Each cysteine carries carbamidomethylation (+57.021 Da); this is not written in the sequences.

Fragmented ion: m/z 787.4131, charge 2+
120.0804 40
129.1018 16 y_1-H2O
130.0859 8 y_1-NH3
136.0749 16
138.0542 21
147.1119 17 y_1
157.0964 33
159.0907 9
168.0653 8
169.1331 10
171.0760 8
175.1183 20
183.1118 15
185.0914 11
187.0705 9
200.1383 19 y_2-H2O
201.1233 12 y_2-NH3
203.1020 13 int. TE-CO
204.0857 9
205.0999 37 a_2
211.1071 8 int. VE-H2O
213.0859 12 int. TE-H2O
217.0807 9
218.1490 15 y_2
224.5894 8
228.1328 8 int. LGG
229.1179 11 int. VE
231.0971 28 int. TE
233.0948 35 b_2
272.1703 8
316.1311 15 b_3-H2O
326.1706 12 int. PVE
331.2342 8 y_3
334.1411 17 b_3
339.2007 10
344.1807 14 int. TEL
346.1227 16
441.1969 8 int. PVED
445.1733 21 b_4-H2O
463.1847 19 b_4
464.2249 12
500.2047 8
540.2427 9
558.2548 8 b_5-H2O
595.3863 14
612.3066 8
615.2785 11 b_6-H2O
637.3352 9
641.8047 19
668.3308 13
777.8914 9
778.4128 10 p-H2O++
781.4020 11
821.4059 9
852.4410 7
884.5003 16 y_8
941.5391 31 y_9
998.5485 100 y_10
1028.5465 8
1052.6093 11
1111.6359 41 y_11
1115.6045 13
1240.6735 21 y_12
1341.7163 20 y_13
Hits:
* TMTELGGPVEDLIAK (confident)
Modified residues: none
Elemental formula: C68H116N16O24S
Precursor error: +3.0 ppm
Bond coverage: 9 of 14
Residues the ladder does not order: T1-M2, P8-L12

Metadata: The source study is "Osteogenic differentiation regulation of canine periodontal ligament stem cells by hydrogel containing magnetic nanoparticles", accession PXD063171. The sample material stems from Canis lupus lupus. Sample details: material: periodontal ligament stem cells. Peptides were generated by digestion with trypsin. The instrument in this experiment was Q Exactive.